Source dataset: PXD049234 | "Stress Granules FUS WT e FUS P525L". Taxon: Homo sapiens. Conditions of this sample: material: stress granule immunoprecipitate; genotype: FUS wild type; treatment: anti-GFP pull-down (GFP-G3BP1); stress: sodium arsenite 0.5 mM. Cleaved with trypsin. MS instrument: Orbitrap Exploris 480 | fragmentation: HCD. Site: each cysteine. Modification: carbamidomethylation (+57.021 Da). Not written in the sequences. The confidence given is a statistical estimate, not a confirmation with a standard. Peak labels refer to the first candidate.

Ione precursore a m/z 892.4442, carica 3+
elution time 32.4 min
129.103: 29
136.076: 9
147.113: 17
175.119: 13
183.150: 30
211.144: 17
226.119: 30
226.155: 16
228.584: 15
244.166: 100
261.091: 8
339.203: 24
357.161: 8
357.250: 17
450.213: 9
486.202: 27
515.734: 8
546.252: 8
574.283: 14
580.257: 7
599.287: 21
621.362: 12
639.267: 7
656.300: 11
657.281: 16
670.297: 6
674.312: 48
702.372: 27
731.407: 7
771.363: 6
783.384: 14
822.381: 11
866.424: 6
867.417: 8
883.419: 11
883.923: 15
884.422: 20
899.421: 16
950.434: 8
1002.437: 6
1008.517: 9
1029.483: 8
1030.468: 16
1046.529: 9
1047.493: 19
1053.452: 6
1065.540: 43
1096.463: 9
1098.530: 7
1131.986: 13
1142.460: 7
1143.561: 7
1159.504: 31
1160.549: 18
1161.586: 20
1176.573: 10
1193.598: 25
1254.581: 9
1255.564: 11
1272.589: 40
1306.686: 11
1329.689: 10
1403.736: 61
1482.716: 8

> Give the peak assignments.
244.17 y2, 1403.74 y12, 674.31 b6, 1065.54 y9, 1272.59 b11, 1159.50 b10, 183.15 int(LP-28), 226.12 int(QP), 129.10 y1-18, 702.37 y12^2, 486.20 int(PQME), 1193.60 y10, 339.20 int(PLQ), 599.29 int(PQMEL), 147.11 y1, 211.14 int(LP), 357.25 y3, 1030.47 b9, 899.42 b8, 226.16 y2-18, 657.28 b6-17, 621.36 y5, 656.30 b6-18, 1306.69 y11, 1255.56 b11-17, 1176.57 y10-17, 136.08 Y immonium, 1008.52 y8, 450.21 b8^2, 1254.58 b11-18, 546.25 b5, 261.09 int(ME), 357.16 int(PQM), 1482.72 b13, 515.73 b9^2, 580.26 b10^2, 670.30 int(PLQGCN), 771.36 b7

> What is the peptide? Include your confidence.
SSKDQQPQMELPLQGCNITYIPK (99%)

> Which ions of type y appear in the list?
y1, y2, y3, y5, y8, y9, y10, y11 and y12.